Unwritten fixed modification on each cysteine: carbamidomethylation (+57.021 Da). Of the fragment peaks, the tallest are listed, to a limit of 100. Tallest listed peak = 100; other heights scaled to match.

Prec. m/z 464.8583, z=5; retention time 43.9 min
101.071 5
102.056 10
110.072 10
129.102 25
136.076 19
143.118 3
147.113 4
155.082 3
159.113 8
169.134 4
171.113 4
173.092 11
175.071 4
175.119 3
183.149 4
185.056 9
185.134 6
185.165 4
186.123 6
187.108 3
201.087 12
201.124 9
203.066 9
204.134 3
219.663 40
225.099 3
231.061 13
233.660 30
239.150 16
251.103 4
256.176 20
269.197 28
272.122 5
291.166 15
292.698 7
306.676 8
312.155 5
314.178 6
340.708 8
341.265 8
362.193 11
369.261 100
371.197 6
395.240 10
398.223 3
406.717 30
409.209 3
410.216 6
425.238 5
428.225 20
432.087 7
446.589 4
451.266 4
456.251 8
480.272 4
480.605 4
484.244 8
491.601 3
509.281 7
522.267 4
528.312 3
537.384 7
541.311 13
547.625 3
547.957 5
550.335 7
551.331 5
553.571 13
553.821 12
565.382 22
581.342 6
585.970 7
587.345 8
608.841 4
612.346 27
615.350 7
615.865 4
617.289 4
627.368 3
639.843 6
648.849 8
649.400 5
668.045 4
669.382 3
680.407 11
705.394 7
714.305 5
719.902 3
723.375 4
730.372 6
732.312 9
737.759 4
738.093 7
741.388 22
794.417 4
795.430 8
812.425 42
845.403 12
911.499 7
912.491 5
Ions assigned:
| m/z | ion |
|---|---|
| 101.071 | Q immonium |
| 102.056 | E immonium |
| 110.072 | H immonium |
| 129.102 | y1-18 |
| 143.118 | VA-28 internal |
| 147.113 | y1 |
| 171.113 | VA internal |
| 173.092 | AE-28 internal |
| 175.071 | DS-28 internal |
| 185.056 | DS-18 internal |
| 185.134 | b3(2+) |
| 186.123 | y2-18 |
| 187.108 | y2-17 |
| 201.087 | AE internal |
| 203.066 | DS internal |
| 204.134 | y2 |
| 225.099 | HS internal |
| 231.061 | DD internal |
| 233.660 | b4(2+) |
| 239.150 | b2-17 |
| 256.176 | b2 |
| 272.122 | AEA internal |
| 291.166 | y3 |
| 306.676 | y6(2+) |
| 312.155 | PVD internal |
| 340.708 | b6(2+) |
| 341.265 | a3 |
| 362.193 | y7-18(2+) |
| 369.261 | b3 |
| 371.197 | y7(2+) |
| 398.223 | b7(2+) |
| 406.717 | y8(2+) |
| 410.216 | y4-18 |
| 425.238 | LPVD internal |
| 428.225 | y4 |
| 446.589 | y13(3+) |
| 456.251 | y9(2+) |
| 480.272 | y14(3+) |
| 480.605 | y14(3+) iso1 |
| 509.281 | y15(3+) |
| 537.384 | a5 |
| 541.311 | y5 |
| 547.625 | y16(3+) |
| 547.957 | y16(3+) iso1 |
| 565.382 | b5 |
| 585.970 | y17(3+) |
| 612.346 | y6 |
| 639.843 | b12-18(2+) |
| 648.849 | b12(2+) |
| 669.382 | y13(2+) |
| 680.407 | b6 |
| 705.394 | b13(2+) |
| 719.902 | y14(2+) |
| 723.375 | y7-18 |
| 741.388 | y7 |
| 794.417 | y8-18 |
| 795.430 | b7 |
| 812.425 | y8 |
| 911.499 | y9 |
Assignment: VRLPVDDSTGKQLVAEAIHSGK
ID confidence: 99%
Competing matches: n/a
Mods: none | Molecular formula: C100H170N30O33 | Intensity explained: 68% | Backbone bonds with an ion: 18 of 21 | Protein match: Kanadaptin (SLC4A1AP, Q9BWU0) | Residues: 347-368 | Taxon: Homo sapiens | Neutral mass: 2319.255 Da | Order not shown by the fragments: V1-R2, G10-Q12

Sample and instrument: Source species: Homo sapiens. Sample details: strain: HEK293T; medium: DMEM with 10% fetal calf serum and 2 mM glutamine; method: Q Exactive, HCD, label-free. The digesting enzyme was trypsin. Fragmentation technique: HCD.